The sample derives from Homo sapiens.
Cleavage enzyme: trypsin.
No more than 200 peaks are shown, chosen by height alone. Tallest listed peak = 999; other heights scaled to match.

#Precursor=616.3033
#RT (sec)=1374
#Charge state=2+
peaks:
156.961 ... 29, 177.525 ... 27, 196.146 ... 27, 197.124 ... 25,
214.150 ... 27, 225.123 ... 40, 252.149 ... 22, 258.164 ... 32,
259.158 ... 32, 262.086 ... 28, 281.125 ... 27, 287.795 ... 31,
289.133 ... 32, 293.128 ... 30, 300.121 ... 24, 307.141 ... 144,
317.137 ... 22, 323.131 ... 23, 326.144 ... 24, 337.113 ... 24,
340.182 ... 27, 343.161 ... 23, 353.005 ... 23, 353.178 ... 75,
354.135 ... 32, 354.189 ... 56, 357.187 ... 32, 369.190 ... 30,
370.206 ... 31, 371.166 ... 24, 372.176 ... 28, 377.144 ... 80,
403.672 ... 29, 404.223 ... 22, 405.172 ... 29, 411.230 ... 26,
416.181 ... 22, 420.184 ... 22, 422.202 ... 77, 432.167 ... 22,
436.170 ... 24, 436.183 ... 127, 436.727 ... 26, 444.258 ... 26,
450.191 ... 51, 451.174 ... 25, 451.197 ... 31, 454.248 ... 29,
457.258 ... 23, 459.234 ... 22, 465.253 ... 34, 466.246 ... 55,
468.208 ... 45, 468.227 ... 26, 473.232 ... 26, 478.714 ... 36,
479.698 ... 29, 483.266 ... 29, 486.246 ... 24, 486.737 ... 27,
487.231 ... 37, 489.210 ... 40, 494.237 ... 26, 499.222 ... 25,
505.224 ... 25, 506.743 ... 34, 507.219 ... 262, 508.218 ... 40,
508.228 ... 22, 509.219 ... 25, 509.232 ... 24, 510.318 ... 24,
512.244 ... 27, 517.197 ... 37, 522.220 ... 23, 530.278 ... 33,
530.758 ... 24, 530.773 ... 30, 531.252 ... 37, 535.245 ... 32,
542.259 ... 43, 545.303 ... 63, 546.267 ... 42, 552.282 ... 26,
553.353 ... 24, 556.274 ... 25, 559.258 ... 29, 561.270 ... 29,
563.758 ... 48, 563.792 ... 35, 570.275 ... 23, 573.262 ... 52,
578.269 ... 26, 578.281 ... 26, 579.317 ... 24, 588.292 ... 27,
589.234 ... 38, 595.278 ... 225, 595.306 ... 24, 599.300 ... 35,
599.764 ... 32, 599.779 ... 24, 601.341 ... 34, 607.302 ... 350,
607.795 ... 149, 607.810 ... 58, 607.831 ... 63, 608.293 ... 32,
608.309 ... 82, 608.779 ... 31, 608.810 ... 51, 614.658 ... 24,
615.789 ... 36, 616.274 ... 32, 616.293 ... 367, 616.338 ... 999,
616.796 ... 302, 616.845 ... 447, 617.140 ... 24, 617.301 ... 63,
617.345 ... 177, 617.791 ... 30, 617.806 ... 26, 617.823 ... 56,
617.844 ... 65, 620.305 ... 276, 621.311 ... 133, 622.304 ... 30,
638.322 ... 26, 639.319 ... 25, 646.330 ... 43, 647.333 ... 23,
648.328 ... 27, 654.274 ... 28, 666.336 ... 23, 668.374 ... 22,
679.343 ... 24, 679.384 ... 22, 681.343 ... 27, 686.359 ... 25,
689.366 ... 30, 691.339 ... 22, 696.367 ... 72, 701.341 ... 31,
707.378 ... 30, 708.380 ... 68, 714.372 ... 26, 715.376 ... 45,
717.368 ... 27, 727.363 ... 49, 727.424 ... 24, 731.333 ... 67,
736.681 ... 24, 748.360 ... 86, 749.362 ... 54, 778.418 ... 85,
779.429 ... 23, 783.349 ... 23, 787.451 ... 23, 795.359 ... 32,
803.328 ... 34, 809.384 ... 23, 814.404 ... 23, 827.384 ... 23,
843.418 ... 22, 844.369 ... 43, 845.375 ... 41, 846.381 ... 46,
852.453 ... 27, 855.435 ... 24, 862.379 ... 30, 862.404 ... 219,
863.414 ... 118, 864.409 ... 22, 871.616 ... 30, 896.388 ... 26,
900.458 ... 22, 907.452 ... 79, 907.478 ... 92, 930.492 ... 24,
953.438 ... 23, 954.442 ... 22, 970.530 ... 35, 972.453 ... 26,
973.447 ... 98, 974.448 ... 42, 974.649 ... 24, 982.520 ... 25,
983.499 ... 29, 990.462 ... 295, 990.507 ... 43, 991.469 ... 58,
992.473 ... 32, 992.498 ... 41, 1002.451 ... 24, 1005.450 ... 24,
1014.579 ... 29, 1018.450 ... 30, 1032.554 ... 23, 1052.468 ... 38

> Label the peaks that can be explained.
307.141: y(2) +C(+57.02)K, 436.183: y(3) +E, 507.219: y(4) +A, 620.305: y(5) +L, 748.360: y(6) +Q, 862.404: y(7) +N, 990.462: y(8) +Q, 552.282: y(9)^2 +L, 370.206: b(3) +QLQ, 289.133: y(2)-18, 489.210: y(4)-18, 731.333: y(6)-17, 972.453: y(8)-18, 225.123: b(2)-17, 353.178: b(3)-17, 595.278: b(5)-17, 707.378: b(6)-18, 778.418: b(7)-18, 907.452: b(8)-18, 607.302: p-18^2, 607.795: p-17^2, 371.166: int. QNQ, 608.293: p-17^2+i, 621.311: y(5)+i, 749.362: y(6)+i, 779.429: b(7)-18+i, 863.414: y(7)+i, 991.469: y(8)+i, 992.473: y(8)+2i

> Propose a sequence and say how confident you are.
  QLQNQLAEC(+57.02)K (99%)

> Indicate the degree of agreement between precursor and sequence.
Theoretical m/z 616.3086; mass error -8.6 ppm.